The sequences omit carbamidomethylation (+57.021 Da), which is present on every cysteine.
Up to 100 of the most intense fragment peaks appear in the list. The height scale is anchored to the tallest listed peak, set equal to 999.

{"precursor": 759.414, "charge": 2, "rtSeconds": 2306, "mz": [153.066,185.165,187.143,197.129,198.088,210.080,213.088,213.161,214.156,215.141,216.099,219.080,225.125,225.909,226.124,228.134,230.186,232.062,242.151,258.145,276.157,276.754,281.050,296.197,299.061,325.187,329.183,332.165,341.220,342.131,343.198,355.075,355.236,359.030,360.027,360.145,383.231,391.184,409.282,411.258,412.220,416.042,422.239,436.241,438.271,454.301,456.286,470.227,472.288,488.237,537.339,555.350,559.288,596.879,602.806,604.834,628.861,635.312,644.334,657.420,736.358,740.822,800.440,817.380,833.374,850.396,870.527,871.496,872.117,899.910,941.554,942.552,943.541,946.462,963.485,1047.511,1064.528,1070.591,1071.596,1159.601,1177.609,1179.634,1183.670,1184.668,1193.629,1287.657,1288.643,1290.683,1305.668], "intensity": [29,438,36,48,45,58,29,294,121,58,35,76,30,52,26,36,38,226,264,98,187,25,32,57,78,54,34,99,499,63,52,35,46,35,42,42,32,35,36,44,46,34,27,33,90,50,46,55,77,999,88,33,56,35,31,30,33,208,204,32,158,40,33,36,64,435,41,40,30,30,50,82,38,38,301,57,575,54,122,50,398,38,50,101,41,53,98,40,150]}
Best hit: VLQLTINTFPDEK
Confidence in the match: secure
Close rivals: nothing close
Elemental formula: C69H112N16O22; Calculated monoisotopic mass: 1516.8137 Da; Intensity explained: 72%; Observed mass: 1516.813 Da; Residues the ladder does not order: V1-L2, E12-K13
What each peak is: 185.165 -> a2, 187.143 -> int LT-CO, 197.129 -> int LT-H2O, 198.088 -> int NT-H2O, 213.088 -> int PD, 213.161 -> b2, 214.156 -> int LQ-CO, 215.141 -> int LT, 216.099 -> int NT, 228.134 -> int IN, 242.151 -> int LQ, 258.145 -> y2-H2O, 276.157 -> y2, 325.187 -> int QLT-H2O, 329.183 -> int TIN, 341.220 -> b3, 342.131 -> int PDE, 343.198 -> int QLT, 355.236 -> int LQL, 391.184 -> y3, 454.301 -> b4, 456.286 -> int LQLT, 470.227 -> y4-H2O, 488.237 -> y4, 537.339 -> b5-H2O, 555.350 -> b5, 635.312 -> y5, 644.334 -> y11-H2O 2+, 736.358 -> y6, 833.374 -> y7-NH3, 850.396 -> y7, 946.462 -> y8-NH3, 963.485 -> y8, 1047.511 -> y9-NH3, 1064.528 -> y9, 1159.601 -> y10-H2O, 1177.609 -> y10, 1287.657 -> y11-H2O, 1288.643 -> y11-NH3, 1305.668 -> y11
Looks chimeric with: M(ox)ALLEADVALPVTR, charge 2, m/z 757.92; its peaks: 219.080 -> b2, 332.165 -> b3, 472.288 -> y4, 1070.591 -> y10, 1183.670 -> y11

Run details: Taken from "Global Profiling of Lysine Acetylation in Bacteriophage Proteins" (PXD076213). Protease used: trypsin. The spectra come from Q Exactive HF, and fragmentation was by HCD.